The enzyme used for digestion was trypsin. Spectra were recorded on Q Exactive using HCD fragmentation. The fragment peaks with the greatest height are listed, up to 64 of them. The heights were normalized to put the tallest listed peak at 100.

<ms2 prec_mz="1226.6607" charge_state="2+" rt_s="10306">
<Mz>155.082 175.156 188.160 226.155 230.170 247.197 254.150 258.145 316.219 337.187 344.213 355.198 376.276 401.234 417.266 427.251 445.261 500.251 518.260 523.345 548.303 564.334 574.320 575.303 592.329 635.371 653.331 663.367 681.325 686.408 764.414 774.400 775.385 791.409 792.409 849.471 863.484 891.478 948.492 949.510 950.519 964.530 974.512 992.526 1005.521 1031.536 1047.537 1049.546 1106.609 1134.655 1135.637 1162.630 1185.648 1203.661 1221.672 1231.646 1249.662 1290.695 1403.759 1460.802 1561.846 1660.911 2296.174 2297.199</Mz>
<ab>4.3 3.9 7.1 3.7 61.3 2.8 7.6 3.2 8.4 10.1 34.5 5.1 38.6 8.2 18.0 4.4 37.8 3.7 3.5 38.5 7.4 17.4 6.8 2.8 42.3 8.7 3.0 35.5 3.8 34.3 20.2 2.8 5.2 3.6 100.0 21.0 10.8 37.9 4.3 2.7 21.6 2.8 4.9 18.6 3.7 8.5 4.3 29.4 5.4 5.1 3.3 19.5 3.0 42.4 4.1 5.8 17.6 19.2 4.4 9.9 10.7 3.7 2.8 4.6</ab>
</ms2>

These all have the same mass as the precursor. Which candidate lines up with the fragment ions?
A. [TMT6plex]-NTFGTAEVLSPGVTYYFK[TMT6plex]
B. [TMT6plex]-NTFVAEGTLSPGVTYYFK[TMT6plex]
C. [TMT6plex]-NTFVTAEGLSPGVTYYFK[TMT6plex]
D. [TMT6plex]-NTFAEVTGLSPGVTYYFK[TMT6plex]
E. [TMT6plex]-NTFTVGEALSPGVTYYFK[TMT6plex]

D = [TMT6plex]-NTFAEVTGLSPGVTYYFK[TMT6plex].

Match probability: 99%
Matched peaks: b5 = 792.409, whole tag = 230.170, y8 = 1203.661, b3 = 592.329, y1 = 376.276, y2 = 523.345, b6 = 891.478, b2 = 445.261, b4 = 663.367, b1 = 344.213, y3 = 686.408, b8 = 1049.546, y5 = 950.519, y4 = 849.471, a5 = 764.414, b9 = 1162.630, y9 = 1290.695, b7 = 992.526, a2 = 417.266, b10 = 1249.662, a3 = 564.334, a6 = 863.484, y12 = 1561.846, y11 = 1460.802, a4 = 635.371, b8-H2O = 1031.536, a1 = 316.219, internal PGV = 254.150, b3-H2O = 574.320, b10-H2O = 1231.646, y7 = 1106.609, b5-NH3 = 775.385, internal GLSP = 355.198, b7-H2O = 974.512, b2-H2O = 427.251, internal PG = 155.082, a10 = 1221.672, internal PGVTYY = 681.325, y13 = 1660.911, internal PGVTY = 518.260, internal VTG = 258.145, y8-H2O = 1185.648, a7 = 964.530, b5-H2O = 774.400, b3-NH3 = 575.303